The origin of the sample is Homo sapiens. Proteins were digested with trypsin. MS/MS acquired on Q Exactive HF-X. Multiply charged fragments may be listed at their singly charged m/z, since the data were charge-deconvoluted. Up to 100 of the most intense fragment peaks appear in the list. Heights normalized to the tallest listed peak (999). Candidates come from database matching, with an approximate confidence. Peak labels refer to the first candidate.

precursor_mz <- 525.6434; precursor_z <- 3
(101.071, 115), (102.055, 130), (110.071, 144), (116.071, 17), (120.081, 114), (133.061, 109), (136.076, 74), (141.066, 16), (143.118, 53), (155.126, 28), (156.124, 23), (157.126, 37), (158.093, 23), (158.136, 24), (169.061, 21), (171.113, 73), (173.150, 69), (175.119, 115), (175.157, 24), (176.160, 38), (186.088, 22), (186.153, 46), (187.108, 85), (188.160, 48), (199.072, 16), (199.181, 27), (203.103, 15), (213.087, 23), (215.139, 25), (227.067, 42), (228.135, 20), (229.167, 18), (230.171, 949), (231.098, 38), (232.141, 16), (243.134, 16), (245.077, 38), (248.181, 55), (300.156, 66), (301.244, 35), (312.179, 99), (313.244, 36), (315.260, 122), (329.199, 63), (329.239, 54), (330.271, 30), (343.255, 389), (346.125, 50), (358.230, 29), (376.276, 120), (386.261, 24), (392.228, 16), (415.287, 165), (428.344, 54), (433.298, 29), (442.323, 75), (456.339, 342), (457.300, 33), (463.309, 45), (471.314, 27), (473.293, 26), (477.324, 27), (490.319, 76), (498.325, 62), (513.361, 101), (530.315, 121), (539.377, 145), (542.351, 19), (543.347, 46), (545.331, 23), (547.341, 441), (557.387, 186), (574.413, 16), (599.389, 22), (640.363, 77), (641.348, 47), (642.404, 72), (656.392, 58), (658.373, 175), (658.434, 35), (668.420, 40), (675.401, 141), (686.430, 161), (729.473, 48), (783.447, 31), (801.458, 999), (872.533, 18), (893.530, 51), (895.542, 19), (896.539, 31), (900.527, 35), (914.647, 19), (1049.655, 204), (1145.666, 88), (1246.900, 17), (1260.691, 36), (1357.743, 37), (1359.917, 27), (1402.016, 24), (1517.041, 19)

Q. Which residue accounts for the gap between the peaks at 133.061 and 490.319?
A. The interval measures 357.258 and matches lysine (K) with a TMT 6/10/11-plex tag, residue mass 357.258.

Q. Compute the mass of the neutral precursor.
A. 1573.908 Da, obtained as 3 × (m/z − 1.00728).

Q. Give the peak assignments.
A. {"y1+": 133.061, "y2+": 490.319, "y3+": 547.341, "y4+": 675.401, "b1+": 343.255, "b2+": 456.339, "b3+": 557.387, "b4+": 686.430, "b5+": 801.458, "b6+": 900.527, "y2-NH3+": 473.293, "y3-NH3+": 530.315, "y4-NH3+": 658.373, "b3-H2O+": 539.377, "b4-H2O+": 668.420, "b5-H2O+": 783.447, "a1+": 315.260, "a2+": 428.344, "a4+": 658.434, "a6+": 872.533, "int. QG-CO": 158.093, "int. QG": 186.088, "int. TE-CO": 203.103, "int. TE-H2O": 213.087, "int. IT": 215.139, "int. ED-H2O": 227.067, "int. VQ": 228.135, "int. TE": 231.098, "int. ED": 245.077, "int. TED": 346.125, "int. GK(tmt)": 415.287, "int. QGK(tmt)": 543.347, "imm. Q": 101.071, "imm. E": 102.055, "tag ion": 230.171}

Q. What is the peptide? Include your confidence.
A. {"(tmt)-LITEDVQGK(tmt)N": "99%"}